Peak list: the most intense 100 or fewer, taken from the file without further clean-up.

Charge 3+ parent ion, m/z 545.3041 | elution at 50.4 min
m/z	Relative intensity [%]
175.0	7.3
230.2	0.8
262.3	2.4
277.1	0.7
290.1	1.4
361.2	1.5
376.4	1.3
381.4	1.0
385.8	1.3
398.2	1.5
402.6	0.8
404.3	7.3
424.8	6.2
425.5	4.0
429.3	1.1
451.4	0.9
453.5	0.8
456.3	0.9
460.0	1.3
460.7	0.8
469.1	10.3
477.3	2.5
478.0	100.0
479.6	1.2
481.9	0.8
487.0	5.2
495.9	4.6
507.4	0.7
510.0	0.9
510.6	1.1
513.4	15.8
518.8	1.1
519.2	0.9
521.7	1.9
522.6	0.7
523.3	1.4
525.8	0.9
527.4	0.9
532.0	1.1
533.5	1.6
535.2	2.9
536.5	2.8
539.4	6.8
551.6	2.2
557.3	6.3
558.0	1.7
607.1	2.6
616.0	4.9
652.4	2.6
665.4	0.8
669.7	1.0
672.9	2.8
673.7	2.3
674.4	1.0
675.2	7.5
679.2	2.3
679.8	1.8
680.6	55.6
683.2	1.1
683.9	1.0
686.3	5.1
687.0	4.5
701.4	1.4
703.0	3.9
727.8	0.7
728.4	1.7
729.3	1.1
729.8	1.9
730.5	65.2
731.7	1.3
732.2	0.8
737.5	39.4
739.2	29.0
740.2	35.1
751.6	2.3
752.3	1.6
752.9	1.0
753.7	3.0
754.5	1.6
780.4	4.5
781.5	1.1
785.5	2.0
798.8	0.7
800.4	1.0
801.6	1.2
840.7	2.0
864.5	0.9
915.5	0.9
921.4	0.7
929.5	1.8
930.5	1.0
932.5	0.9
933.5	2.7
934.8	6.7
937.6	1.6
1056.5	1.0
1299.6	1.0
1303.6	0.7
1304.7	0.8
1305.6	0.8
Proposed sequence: [+304.2071]-VFEPSGRPAVDR (very high)
Modifications: a TMTpro tag on the N-terminus
Molecular formula: C66[13C]7H117N19[15N]2O21
Error: -0.2 ppm
Explained intensity: 49%
Cleavages seen: 6 of 11
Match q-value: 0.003
Organism: Mus musculus
Neutral mass: 1632.890 Da
Fragment ions:
ion	m/z
y1	175.0
b1	404.3
y9-18^2 or y9-17^2	469.1
y9^2	478.0
b2	551.6
y5	557.3
y11^2	616.0
a3	652.4
b10^2	672.9
b3	680.6
b11^2	730.5

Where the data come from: Organism: Mus musculus. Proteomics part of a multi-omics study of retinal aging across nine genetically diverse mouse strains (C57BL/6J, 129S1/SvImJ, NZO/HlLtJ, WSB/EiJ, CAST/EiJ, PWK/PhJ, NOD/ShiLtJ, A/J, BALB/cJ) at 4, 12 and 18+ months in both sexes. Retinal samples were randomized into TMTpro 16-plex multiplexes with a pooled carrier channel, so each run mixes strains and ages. Recorded for this sample: material: retina; mixed conditions: nine mouse strains at 4, 12 and 18 months, both sexes, plus pooled carrier channel. Digestion enzyme: trypsin. Run on Orbitrap Eclipse, fragmented with CID. MS2 resolution: low (0.5 m/z tolerance).